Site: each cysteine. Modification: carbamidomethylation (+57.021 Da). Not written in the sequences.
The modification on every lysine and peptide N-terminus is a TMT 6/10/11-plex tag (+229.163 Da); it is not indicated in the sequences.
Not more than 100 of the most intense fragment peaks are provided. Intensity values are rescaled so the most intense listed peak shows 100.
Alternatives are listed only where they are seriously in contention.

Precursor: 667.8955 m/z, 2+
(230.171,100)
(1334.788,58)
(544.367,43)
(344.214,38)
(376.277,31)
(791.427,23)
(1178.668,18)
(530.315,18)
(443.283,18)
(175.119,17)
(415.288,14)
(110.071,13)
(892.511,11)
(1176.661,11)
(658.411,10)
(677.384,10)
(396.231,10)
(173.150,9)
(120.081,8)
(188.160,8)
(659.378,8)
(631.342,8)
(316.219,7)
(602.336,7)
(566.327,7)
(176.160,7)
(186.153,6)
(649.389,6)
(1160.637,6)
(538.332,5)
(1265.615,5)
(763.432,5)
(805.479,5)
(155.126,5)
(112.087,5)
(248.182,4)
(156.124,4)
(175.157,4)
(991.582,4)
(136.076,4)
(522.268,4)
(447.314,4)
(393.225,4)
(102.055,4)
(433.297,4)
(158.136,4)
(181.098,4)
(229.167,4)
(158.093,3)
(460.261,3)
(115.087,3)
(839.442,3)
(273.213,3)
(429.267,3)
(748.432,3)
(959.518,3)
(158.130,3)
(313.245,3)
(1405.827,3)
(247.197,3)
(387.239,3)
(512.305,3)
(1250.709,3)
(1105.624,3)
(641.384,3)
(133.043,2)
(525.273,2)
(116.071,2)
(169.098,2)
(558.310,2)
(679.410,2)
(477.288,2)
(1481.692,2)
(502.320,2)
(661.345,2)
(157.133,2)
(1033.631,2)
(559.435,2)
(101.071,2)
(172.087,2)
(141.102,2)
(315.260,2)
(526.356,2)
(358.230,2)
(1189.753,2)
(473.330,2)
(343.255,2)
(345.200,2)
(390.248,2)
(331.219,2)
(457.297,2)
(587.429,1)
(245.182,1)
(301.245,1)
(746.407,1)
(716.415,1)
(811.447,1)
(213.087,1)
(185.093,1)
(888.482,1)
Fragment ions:
- y1, 376.277
- y2, 447.314
- y3, 544.367
- y4, 658.411
- y5, 805.479
- y6, 892.511
- y7, 991.582
- b1, 344.214
- b2, 443.283
- b3, 530.315
- b4, 677.384
- b5, 791.427
- b6, 888.482
- b7, 959.518
- y3-H2O, 526.356
- y4-NH3, 641.384
- b3-H2O, 512.305
- a1, 316.219
- a2, 415.288
- a3, 502.320
- a4, 649.389
- a5, 763.432
- parent-NH3^2, 659.378
- parent, 1334.788
- immonium F, 120.081
- tag ion, 230.171
First choice: NVSFNPAK - 0.99
PTMs: only the fixed ones
Matched intensity: 60%
Bonds covered: 7 of 7
Protein: Mediator of RNA polymerase II transcription subunit 12 (MED12, Q93074)
Location: 61-68
Organism: Homo sapiens
Order not shown by the fragments: none

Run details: Taxonomy: Homo sapiens. Recorded for this sample: strain: iPSC line with NKX2-1 GFP and SFTPC tdTomato reporters; material: iPSC-derived alveolar epithelial type 2 cells; genotype: doxycycline-inducible KRAS G12D in AAVS1; extract: whole proteome; tmt mix: doxycycline vs vehicle. The proteins underwent trypsin digestion. Instrument of acquisition: Q Exactive HF-X. Peaks come from MaxQuant's processed lists, in which most multiply charged fragments are given as 1+.